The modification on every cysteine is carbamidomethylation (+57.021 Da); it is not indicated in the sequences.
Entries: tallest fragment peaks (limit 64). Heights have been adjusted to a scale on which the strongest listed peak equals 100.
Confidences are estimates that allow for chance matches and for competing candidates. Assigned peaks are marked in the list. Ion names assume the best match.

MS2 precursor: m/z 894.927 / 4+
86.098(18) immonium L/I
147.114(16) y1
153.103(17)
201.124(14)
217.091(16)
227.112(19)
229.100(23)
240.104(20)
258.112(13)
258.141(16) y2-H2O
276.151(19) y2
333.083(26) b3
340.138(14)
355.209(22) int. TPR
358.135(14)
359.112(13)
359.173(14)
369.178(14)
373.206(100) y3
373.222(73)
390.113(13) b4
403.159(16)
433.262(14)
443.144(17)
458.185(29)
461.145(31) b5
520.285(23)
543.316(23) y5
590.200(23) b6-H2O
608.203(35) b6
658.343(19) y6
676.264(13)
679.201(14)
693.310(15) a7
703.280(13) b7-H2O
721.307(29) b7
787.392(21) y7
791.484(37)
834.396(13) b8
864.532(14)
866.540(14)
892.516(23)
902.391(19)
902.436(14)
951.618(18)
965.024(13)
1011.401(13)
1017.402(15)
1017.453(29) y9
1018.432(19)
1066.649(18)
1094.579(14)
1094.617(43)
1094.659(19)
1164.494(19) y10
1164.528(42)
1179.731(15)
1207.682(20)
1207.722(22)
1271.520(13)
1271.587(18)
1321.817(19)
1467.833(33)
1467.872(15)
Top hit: CGDGAFLLTTTPRPVIVEPMEQFDDEDGLPEK (90%)
Modifications: only the fixed ones
Molecular formula: C156H242N38O54S2
Theoretical neutral mass: 3575.6800 Da
Cleavages seen: 14 of 31
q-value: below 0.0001
Protein match: Paraspeckle component 1 (PSPC1, Q8WXF1)
Residues: 216-247
Organism: Homo sapiens
Observed mass: 3575.679 Da
Stretches of unproven order: C1-D3, T9-Q22, G28-L29

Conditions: Sample organism: Homo sapiens. Conditions of this sample: material: induced pluripotent stem cells; strain: 32R1-P32. Proteins were proteolysed with trypsin. Recorded on TripleTOF 5600.